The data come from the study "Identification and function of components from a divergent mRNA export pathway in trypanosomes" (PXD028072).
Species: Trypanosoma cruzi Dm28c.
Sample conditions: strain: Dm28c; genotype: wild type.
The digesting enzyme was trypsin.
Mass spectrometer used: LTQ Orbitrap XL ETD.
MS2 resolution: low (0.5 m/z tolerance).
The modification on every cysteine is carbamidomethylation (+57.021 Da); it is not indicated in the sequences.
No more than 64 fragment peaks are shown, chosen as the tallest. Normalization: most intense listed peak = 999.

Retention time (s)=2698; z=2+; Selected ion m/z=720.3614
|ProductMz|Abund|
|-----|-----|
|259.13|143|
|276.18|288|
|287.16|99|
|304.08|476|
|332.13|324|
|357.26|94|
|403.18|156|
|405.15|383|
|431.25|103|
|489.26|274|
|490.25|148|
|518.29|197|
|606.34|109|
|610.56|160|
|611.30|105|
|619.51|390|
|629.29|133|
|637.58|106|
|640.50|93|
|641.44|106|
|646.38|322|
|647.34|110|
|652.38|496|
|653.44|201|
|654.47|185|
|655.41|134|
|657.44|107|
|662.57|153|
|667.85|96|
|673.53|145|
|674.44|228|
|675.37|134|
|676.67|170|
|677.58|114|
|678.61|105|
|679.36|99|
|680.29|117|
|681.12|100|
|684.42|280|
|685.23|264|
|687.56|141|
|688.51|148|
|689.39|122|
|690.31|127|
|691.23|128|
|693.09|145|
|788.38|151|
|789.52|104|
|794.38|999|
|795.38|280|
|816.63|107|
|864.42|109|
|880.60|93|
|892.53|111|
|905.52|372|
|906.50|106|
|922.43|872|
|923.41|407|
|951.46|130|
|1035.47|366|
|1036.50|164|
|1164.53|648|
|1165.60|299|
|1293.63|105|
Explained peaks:
259.13	b2-17
276.18	b2
405.15	b3
489.26	y4
518.29	b4
629.29	b5-17
646.38	b5
647.34	b5 isotope
652.38	y5
653.44	y5 isotope
788.38	b7
794.38	y7
795.38	y7 isotope
922.43	y8
923.41	y8 isotope
951.46	b8
1035.47	y9
1036.50	y9 isotope
1164.53	y10
1165.60	y10 isotope
1293.63	b11
Peptide: FQEIQAAYDQVK (high, 99%)
Molecular formula: C65H98N16O21; Calculated mass: 1438.7092 Da; Mass error: -0.7 ppm; Share of listed intensity explained: 51%; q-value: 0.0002; Observed mass: 1438.708 Da; Residues the ladder does not order: F1-Q2, D9-V11